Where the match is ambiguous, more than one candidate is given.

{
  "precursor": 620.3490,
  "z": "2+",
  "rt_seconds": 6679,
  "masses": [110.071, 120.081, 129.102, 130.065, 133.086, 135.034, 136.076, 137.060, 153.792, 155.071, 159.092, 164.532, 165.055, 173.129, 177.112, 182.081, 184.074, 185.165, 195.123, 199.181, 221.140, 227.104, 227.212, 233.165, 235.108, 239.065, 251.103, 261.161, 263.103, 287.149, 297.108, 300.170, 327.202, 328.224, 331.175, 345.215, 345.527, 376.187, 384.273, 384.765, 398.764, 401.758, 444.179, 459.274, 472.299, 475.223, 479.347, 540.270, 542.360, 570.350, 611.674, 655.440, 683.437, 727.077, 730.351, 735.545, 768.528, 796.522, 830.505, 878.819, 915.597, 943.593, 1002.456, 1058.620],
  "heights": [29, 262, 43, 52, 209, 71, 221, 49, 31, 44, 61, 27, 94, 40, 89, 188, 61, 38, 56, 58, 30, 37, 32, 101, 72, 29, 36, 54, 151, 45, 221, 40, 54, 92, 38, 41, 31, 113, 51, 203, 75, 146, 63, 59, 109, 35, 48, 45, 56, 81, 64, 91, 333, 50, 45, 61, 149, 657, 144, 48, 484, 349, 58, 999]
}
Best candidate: RKVWLLFDY
How sure: high, 99%
Lower-ranked matches: none close
Modified residues: none
Formula: C62H90N14O13
Calculated mass: 1238.6812 Da
Precursor neutral mass: 1238.683 Da
Stretches of unproven order: R1-V3
Fragment assignments:
120.08	imm F
136.08	imm Y
159.09	imm W
182.08	y1
233.17	int LF-CO
235.11	int FD-CO
261.16	int LF
263.10	int FD
297.11	y2
300.17	int WL
376.19	int LFD
384.27	b3
398.76	b6 2+
444.18	y3
472.30	b7 2+
542.36	a4
570.35	b4
655.44	a5
683.44	b5
768.53	a6
796.52	b6
915.60	a7
943.59	b7
1058.62	b8

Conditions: Sample source (organism): Homo sapiens. Sample conditions: material: primary tumor tissue (colon); clinical group: colorectal adenocarcinoma; extract: HLA class I peptides (W6/32 immunoprecipitation). Undigested sample; no protease applied. The instrument used was Orbitrap Ascend.